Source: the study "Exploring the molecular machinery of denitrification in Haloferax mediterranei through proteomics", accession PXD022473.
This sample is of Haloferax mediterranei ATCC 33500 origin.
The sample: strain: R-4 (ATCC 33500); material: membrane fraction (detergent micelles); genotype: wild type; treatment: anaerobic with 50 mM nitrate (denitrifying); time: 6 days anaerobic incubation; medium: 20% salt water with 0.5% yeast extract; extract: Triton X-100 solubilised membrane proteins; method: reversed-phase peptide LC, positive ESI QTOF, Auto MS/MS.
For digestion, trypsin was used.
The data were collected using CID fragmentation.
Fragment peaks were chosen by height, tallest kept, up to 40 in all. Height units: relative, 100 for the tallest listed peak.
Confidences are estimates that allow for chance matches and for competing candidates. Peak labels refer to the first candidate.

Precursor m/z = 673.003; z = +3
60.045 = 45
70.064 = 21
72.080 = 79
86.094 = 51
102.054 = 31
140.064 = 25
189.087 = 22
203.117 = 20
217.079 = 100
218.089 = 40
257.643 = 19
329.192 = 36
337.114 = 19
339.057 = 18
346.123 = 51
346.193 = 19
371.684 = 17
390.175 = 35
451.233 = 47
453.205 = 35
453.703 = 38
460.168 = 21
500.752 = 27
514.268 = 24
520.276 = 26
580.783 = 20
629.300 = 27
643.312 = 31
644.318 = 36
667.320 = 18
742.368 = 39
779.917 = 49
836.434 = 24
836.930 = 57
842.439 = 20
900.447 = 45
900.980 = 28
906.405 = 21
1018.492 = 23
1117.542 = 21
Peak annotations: none made
What it could be: unknown
Neutral mass: 2015.987 Da